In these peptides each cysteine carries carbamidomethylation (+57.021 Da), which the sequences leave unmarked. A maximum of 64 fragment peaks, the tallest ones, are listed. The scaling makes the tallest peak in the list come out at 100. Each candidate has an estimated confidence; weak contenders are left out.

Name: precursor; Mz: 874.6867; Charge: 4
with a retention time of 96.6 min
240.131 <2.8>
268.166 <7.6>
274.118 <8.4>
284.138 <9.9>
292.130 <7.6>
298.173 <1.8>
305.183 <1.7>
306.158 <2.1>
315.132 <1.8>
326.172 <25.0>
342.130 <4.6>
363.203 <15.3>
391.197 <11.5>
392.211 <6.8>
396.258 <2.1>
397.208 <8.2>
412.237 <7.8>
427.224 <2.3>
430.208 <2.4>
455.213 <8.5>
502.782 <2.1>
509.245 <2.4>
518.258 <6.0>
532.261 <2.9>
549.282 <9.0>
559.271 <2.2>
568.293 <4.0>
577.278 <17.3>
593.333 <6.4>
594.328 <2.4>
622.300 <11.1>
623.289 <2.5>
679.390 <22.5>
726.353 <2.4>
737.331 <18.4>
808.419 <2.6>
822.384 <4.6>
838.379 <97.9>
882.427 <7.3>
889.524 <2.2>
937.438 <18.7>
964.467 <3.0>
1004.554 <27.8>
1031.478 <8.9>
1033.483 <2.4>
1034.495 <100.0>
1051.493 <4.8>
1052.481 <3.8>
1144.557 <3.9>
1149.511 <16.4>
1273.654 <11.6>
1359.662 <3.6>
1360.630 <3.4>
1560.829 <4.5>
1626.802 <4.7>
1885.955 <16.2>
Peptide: FSGVWPEDLINAEPWKPVAPLDPVTDTESSAK, probability 90%
Modifications: none; Formula: C160H239N37O51; Intensity explained: 78%; Backbone bonds with an ion: 15 of 31; Source protein: Exonuclease domain-containing protein (SMACR_05533, A0A8S9A078); Measured neutral mass: 3494.718 Da
Fragment ions: 305.183 = y3; 392.211 = y4; 622.300 = y6; 737.331 = y7; 838.379 = y8; 937.438 = y9; 1034.495 = y10; 1149.511 = y11; 1359.662 = y13; 1626.802 = y16; 292.130 = b3; 391.197 = b4; 577.278 = b5; 1031.478 = b9; 1144.557 = b10; 509.245 = y10-NH3 2+; 623.289 = y12-NH3 2+; 274.118 = b3-H2O; 559.271 = b5-H2O; 363.203 = a4; 549.282 = a5; 268.166 = int(PVA); 284.138 = int(WP); 298.173 = int(PVT); 326.172 = int(PLD); 342.130 = int(PED); 396.258 = int(KPVA); 397.208 = int(APLD); 430.208 = int(SGVW); 455.213 = int(PEDL); 568.293 = int(PEDLI); 679.390 = int(PWKPVA)

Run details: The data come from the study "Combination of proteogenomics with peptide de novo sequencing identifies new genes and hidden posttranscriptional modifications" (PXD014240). Taxon: Sordaria macrospora. Digest: trypsin.